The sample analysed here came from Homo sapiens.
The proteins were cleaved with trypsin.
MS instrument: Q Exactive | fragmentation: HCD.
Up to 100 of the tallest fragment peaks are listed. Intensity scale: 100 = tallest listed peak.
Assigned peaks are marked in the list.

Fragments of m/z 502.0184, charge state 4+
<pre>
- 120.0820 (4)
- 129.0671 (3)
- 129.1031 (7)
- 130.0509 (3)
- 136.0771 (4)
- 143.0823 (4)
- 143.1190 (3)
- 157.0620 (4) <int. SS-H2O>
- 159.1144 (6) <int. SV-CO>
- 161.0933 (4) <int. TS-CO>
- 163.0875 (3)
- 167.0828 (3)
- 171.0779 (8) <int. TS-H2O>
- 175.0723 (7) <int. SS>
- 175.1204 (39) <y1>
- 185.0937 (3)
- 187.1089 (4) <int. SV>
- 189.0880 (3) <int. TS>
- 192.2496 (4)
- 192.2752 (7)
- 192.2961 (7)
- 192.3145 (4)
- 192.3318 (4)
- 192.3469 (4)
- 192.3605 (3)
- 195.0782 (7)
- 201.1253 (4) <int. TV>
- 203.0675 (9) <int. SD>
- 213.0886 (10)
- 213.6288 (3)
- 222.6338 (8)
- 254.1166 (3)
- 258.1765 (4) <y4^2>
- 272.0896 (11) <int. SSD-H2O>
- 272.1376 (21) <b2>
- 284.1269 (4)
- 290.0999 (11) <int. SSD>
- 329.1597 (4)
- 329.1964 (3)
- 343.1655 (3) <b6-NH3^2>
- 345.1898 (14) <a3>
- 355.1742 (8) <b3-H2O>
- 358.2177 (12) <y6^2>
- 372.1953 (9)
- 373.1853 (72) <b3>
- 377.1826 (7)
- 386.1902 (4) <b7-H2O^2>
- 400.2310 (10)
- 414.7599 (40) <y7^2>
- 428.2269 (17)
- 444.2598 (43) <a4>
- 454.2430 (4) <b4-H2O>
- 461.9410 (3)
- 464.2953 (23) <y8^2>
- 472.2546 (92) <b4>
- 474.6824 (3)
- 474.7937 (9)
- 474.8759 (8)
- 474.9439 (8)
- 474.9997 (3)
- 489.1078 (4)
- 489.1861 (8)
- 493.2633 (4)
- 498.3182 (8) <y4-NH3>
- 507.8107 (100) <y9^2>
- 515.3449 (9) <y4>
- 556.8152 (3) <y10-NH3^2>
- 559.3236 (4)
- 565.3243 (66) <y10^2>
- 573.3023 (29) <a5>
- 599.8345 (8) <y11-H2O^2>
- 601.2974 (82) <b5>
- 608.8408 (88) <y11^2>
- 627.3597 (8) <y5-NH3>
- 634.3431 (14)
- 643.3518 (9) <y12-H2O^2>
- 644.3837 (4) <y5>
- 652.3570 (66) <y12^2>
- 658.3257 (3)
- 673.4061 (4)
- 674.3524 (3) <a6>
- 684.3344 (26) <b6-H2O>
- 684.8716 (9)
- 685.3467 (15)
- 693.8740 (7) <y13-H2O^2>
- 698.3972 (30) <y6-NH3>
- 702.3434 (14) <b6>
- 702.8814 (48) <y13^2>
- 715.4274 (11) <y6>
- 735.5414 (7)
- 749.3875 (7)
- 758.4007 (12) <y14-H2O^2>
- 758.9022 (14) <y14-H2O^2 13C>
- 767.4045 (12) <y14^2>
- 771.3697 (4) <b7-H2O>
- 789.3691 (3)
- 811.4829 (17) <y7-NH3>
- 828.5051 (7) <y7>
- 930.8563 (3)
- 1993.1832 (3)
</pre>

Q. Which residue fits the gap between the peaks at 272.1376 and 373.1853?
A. It works out to 101.0477, which fits threonine (T) (residue mass 101.0477).

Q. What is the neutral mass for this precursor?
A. Neutral mass: 2004.044 Da; formula: (m/z − 1.00728) × 4.

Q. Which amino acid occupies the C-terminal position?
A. Arginine, symbol R.

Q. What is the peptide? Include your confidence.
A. RDTVETSSDSVIAEIARR (prob. 99%)

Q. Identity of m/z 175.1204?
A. m/z 175.1204 is labelled y1, which refers to the last residue (R), charge 1+.